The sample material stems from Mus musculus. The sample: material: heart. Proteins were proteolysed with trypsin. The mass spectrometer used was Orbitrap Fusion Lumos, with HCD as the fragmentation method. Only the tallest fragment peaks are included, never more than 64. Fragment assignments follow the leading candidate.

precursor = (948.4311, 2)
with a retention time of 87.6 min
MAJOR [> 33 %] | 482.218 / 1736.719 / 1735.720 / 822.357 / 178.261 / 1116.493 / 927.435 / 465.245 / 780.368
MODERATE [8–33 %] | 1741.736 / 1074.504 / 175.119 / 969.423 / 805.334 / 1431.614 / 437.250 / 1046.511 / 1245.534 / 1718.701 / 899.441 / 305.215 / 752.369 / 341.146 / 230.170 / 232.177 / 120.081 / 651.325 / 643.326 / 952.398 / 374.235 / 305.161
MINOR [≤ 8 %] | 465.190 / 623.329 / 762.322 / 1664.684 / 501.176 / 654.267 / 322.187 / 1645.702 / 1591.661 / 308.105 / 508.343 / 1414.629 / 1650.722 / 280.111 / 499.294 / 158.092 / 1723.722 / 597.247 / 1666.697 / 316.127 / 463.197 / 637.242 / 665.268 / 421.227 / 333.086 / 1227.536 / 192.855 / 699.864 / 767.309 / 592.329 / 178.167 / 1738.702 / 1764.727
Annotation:
| m/z | ion |
|---|---|
| 175.119 | y1 |
| 322.187 | y2 |
| 482.218 | y3 |
| 597.247 | y4 |
| 654.267 | y5 |
| 822.357 | y7 |
| 969.423 | y8 |
| 1116.493 | y9 |
| 1245.534 | y10 |
| 1431.614 | y11 |
| 465.245 | b1 |
| 651.325 | b2 |
| 780.368 | b3 |
| 927.435 | b4 |
| 1074.504 | b5 |
| 158.092 | y1-NH3 |
| 305.161 | y2-NH3 |
| 465.190 | y3-NH3 |
| 637.242 | y5-NH3 |
| 805.334 | y7-NH3 |
| 952.398 | y8-NH3 |
| 1227.536 | y10-H2O |
| 437.250 | a1 |
| 623.329 | a2 |
| 752.369 | a3 |
| 899.441 | a4 |
| 1046.511 | a5 |
| 280.111 | int C[Carbamidomethyl]F-CO |
| 308.105 | int C[Carbamidomethyl]F |
| 316.127 | int WE |
| 333.086 | int GDC[Carbamidomethyl] |
| 341.146 | int PAGD |
| 463.197 | int WEF |
| 501.176 | int PAGDC[Carbamidomethyl] |
| 120.081 | imm(F) |
| 305.215 | tag ion |
Likeliest peptide: [TMTpro]-C[Carbamidomethyl]WEFFPAGDC[Carbamidomethyl]FR, 0.99
Theoretical neutral mass: 1894.8456 Da; Precursor error: +1.1 ppm